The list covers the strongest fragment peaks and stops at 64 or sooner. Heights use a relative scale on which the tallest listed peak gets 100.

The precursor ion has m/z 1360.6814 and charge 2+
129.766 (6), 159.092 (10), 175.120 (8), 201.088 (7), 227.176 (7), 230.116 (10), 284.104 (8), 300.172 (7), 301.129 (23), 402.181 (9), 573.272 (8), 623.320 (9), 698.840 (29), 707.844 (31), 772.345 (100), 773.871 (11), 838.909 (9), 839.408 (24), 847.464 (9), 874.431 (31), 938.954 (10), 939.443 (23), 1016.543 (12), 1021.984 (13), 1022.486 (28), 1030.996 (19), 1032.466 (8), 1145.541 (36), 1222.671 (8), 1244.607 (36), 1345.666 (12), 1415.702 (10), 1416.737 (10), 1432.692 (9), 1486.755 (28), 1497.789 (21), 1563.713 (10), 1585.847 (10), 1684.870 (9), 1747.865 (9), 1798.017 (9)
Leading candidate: RPASNMDPYIVTSMIAETTILWNP
Probability correct: 0.90
Formula: C121H190N30O37S2
Monoisotopic mass: 2719.3350 Da
Precursor error: +4.9 ppm
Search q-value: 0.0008
Residues the ladder does not order: R1-D7, P8-Y9, T18-W22, N23-P24
Annotated peaks: y2 at 230.116 | b7 at 772.345 | b9 at 1032.466 | b10 at 1145.541 | b11 at 1244.607 | b12 at 1345.666 | b13 at 1432.692 | b14 at 1563.713 | b15 2+ at 838.909 | b16 at 1747.865 | b16 2+ at 874.431 | b17 2+ at 938.954 | b13-H2O 2+ at 707.844 | b19-H2O 2+ at 1030.996 | internal-AE at 201.088 | internal-IL at 227.176 | internal-LW at 300.172 | internal-WN at 301.129 | Imm-W at 159.092

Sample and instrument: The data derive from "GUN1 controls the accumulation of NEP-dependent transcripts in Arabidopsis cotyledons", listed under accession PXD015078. Species: Arabidopsis thaliana. The sample: strain: Col-0; genotype: wild type; material: seedlings (cotyledons); treatment: lincomycin; time: 6 days after sowing; extract: soluble protein fraction. Protein cleavage by trypsin. The data come from Q Exactive.